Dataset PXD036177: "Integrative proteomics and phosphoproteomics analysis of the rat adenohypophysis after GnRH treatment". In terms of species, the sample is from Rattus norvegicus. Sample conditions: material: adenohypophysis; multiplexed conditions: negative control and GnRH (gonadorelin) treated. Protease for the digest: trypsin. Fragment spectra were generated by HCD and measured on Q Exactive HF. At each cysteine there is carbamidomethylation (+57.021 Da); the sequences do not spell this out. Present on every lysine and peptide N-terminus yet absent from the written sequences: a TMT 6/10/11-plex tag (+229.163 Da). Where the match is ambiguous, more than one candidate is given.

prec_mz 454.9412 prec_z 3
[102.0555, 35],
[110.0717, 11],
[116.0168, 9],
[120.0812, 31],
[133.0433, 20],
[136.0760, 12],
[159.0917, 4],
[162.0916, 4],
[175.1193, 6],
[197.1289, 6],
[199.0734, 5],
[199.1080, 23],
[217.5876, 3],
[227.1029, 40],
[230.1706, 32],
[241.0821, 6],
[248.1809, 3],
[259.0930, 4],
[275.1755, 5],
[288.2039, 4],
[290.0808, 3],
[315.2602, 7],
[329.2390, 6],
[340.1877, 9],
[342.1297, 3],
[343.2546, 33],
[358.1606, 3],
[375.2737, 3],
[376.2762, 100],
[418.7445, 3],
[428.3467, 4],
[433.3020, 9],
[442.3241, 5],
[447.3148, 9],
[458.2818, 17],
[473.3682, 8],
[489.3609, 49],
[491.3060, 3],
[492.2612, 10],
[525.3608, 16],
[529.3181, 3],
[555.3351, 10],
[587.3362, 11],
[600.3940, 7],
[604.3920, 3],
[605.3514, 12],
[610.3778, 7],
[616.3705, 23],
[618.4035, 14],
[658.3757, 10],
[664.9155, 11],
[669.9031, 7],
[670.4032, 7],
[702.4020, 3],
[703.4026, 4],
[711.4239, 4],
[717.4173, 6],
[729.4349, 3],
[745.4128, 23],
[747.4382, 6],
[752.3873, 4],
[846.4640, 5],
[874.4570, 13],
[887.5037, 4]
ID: LLCEELK
Confidence in the match: 0.50
Alternative assignments: LICEELK [0.50]
Neutral mass: 1361.802 Da
Peaks accounted for (best match): 376.2762 [y1+], 489.3609 [y2+], 618.4035 [y3+], 343.2546 [b1+], 616.3705 [b3+], 745.4128 [b4+], 874.4570 [b5+], 600.3940 [y3-H2O+], 729.4349 [y4-H2O+], 315.2602 [a1+], 428.3467 [a2+], 717.4173 [a4+], 846.4640 [a5+], 102.0555 [Imm-E], 133.0433 [Imm-C(cam)], 230.1706 [tag ion]